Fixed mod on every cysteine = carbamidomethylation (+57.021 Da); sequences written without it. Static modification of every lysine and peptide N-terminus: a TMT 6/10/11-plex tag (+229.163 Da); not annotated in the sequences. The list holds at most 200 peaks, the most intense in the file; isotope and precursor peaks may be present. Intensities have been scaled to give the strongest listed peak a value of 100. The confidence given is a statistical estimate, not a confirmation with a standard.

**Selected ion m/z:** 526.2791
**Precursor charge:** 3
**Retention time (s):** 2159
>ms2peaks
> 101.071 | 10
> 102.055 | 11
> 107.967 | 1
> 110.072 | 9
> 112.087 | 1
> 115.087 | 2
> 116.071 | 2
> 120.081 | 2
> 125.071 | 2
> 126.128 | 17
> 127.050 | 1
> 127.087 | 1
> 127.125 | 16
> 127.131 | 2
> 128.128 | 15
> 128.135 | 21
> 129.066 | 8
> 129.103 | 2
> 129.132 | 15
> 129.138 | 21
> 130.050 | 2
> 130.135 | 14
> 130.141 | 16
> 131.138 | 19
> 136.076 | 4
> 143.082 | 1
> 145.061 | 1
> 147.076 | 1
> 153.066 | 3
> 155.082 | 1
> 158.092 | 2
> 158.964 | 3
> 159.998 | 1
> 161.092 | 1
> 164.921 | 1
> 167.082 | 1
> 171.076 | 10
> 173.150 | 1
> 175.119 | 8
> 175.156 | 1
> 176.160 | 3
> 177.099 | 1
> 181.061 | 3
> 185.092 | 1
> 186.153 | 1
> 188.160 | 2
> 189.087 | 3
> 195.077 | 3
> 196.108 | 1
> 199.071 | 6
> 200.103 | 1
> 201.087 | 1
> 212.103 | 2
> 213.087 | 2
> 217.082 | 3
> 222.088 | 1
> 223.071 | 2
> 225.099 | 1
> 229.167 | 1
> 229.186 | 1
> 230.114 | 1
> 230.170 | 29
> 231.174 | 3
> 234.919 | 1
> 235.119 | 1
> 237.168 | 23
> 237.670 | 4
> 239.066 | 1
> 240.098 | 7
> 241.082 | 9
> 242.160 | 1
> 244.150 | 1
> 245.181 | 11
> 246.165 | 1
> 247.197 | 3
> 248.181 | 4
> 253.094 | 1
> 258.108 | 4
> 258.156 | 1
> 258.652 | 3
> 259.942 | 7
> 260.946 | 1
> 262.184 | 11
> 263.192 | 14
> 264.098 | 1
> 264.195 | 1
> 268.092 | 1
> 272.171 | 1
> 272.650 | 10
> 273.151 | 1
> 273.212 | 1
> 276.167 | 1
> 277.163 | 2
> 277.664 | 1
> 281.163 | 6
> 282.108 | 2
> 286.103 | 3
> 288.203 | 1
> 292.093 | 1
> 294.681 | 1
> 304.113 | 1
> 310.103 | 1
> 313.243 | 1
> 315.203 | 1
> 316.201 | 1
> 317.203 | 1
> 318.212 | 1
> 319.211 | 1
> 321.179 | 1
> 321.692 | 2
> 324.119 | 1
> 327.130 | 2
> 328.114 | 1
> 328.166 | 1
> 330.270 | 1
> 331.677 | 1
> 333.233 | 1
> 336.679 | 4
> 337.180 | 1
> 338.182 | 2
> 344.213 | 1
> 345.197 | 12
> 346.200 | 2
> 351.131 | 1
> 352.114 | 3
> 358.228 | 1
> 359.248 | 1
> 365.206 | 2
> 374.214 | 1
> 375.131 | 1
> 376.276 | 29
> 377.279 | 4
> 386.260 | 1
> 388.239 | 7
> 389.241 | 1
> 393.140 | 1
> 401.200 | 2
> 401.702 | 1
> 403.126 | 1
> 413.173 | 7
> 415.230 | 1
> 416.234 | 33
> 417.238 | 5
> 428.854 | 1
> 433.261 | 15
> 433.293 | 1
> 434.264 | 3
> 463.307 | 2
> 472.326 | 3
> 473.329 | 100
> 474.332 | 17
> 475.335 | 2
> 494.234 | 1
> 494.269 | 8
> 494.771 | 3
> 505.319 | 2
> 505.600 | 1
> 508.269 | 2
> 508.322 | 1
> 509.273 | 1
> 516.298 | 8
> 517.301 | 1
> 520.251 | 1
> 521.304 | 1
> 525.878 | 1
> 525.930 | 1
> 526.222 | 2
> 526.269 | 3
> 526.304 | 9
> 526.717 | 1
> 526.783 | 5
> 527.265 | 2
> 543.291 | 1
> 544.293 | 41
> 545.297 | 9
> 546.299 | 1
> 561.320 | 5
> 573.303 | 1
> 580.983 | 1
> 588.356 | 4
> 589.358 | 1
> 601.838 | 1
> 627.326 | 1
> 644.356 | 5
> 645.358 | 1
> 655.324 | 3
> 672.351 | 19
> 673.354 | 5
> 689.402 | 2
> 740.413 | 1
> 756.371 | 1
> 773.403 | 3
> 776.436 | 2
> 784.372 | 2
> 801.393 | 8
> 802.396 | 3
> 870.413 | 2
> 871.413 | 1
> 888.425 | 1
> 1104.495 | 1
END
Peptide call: DAQQESTDPK
Conf.: 0.99
Mods: only the fixed ones | Calculated monoisotopic mass: 1575.8146 Da | Share of listed intensity explained: 68% | Backbone bonds with an ion: 9 of 9 | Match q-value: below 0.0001 | Protein match: Biorientation of chromosomes in cell division protein 1-like 1 (Bod1l, E9Q6J5) | Protein positions: 304-313 | Neutral mass: 1575.815 Da | Residues whose order the peaks leave open: none
Peak assignments: 473.329: y2; 544.293: b3; 416.234: b2; 376.276: y1; 230.170: intact tag; 237.168: y2(2+); 128.135: reporter ion; 129.138: reporter ion; 131.138: reporter ion; 672.351: b4; 474.332: y2 M+1; 126.128: reporter ion; 127.125: reporter ion; 130.141: reporter ion; 129.132: reporter ion; 128.128: reporter ion; 130.135: reporter ion; 345.197: b1; 102.055: Imm-E; 171.076: internal ST-H2O; 101.071: Imm-Q; 545.297: b3 M+1; 801.393: b5; 516.298: a3; 388.239: a2; 240.098: internal QE-H2O; 199.071: internal ES-H2O; 644.356: a4; 673.354: b4 M+1; 417.238: b2 M+1; 237.670: y2(2+) M+1; 588.356: y3; 258.108: internal QE; 377.279: y1 M+1; 231.174: intact tag M+1; 217.082: internal ES; 286.103: internal STD-H2O; 773.403: a5; 189.087: internal ST; 655.324: b4-NH3; 802.396: b5 M+1; 870.413: b6-H2O; 213.087: internal DP; 776.436: y5; 127.131: reporter ion; 784.372: b5-NH3; 475.335: y2 M+2; 689.402: y4; 346.200: b1 M+1; 508.269: y7-H2O(2+); 185.092: internal DP-CO; 888.425: b6; 517.301: a3 M+1; 871.413: b6-H2O M+1; 230.114: internal QE-CO; 645.358: a4 M+1; 304.113: internal STD; 589.358: y3 M+1; 161.092: internal ST-CO; 294.681: y3(2+); 1104.495: b8; 200.103: internal AQ; 546.299: b3 M+2; 359.248: y1-NH3; 389.241: a2 M+1

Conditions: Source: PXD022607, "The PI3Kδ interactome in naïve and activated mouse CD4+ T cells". This sample is of Mus musculus origin. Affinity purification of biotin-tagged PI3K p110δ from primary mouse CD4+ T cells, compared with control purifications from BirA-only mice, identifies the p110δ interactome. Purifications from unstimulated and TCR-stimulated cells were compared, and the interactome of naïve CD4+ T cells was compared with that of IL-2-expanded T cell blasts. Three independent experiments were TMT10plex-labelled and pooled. Experimental condition: material: CD4+ T cell blasts; extract: streptavidin affinity purification; mixed: p110δ-AviTag vs control pull-down, unstimulated vs TCR-stimulated. Proteolysis was carried out with trypsin. Note that the data were acquired on Q Exactive Plus with HCD fragmentation.